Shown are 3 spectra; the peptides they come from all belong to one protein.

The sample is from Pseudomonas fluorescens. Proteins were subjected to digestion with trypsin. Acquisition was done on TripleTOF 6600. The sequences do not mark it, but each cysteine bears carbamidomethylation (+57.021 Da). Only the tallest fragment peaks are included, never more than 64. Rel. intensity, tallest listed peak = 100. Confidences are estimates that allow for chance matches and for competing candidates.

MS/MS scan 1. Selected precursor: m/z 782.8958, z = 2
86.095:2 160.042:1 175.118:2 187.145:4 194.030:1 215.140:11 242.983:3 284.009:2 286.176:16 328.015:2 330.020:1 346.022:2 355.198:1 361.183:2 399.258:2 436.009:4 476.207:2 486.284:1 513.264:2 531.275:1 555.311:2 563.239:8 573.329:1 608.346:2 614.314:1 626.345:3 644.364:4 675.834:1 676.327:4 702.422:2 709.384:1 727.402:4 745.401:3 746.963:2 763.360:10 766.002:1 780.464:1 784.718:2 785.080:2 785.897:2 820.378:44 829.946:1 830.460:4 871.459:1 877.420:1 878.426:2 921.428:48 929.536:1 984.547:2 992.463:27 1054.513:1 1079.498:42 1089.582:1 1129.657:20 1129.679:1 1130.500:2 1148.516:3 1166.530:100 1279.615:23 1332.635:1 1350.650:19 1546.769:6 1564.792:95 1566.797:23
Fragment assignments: 175.118 (y1 +R); 361.183 (y3 +AD); 476.207 (y4 +D); 563.239 (y5 +S); 676.327 (y6 +L); 763.360 (y7 +S); 820.378 (y8 +G); 921.428 (y9 +T); 992.463 (y10 +A); 1079.498 (y11 +S); 1166.530 (y12 +S); 1279.615 (y13 +L); 1350.650 (y14 +A); 675.834 (y14++); 215.140 (b2 +TL); 286.176 (b3 +A); 399.258 (b4 +L); 486.284 (b5 +S); 573.329 (b6 +S); 644.364 (b7 +A); 745.401 (b8 +T); 1089.582 (b12); 1148.516 (y12-H2O); 1332.635 (y14-H2O); 555.311 (b6-H2O); 626.345 (b7-H2O); 727.402 (b8-H2O); 871.459 (b10-H2O); 984.547 (b11-H2O); 187.145 (a2); 1564.792 (precursor); 86.095 (imm. L/I)
Peptide call: TLALSSATGSLSDADR
Match probability: 0.98
Close rivals: none

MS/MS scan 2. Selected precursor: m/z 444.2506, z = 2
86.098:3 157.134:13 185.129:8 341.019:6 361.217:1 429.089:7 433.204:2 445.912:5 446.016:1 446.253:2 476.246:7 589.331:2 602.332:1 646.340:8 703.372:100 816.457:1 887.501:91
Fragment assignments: 361.217 (y3 +SVR); 476.246 (y4 +D); 589.331 (y5 +I); 703.372 (y7 +GG); 816.457 (y8 +I); 185.129 (b2 +AI); 157.134 (a2); 86.098 (imm. L/I)
Peptide call: AIGGIDSVR
Match probability: 0.99
Close rivals: none

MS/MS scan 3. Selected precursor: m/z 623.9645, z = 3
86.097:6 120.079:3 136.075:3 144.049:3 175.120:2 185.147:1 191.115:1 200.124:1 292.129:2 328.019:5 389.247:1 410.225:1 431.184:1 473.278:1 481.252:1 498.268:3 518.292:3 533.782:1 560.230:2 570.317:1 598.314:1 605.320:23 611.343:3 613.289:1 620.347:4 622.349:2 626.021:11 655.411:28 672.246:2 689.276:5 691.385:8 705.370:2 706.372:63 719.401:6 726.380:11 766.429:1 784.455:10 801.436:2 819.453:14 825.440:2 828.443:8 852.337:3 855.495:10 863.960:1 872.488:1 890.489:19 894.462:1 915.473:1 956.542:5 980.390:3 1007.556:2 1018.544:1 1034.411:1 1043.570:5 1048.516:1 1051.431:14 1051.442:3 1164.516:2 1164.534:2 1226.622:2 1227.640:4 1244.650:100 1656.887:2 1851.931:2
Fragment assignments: 175.120 (y1 +R); 389.247 (y3 +LT); 518.292 (y4 +E); 605.320 (y5 +S); 706.372 (y6 +T); 819.453 (y7 +L); 410.225 (y7++); 890.489 (y8 +A); 1018.544 (y9 +Q); 431.184 (b4); 560.230 (b5 +E); 689.276 (b6 +E); 852.337 (b7 +Y); 980.390 (b8 +Q); 1051.431 (b9 +A); 1164.516 (b10 +L); 801.436 (y7-H2O); 872.488 (y8-H2O); 672.246 (b6-NH3); 1034.411 (b9-NH3); 86.097 (imm. L/I); 136.075 (imm. Y)
Peptide call: TSNQEEYQALTSELTR
Match probability: 0.99
Close rivals: none

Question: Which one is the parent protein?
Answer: Flagellin (fliC, A0A5E6Q6T3).

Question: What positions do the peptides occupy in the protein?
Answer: TLALSSATGSLSDADR (94-109), TSNQEEYQALTSELTR (110-125), AIGGIDSVR (394-402).

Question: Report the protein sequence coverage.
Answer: The peptides include 41 of the 474 residues of the protein (9%).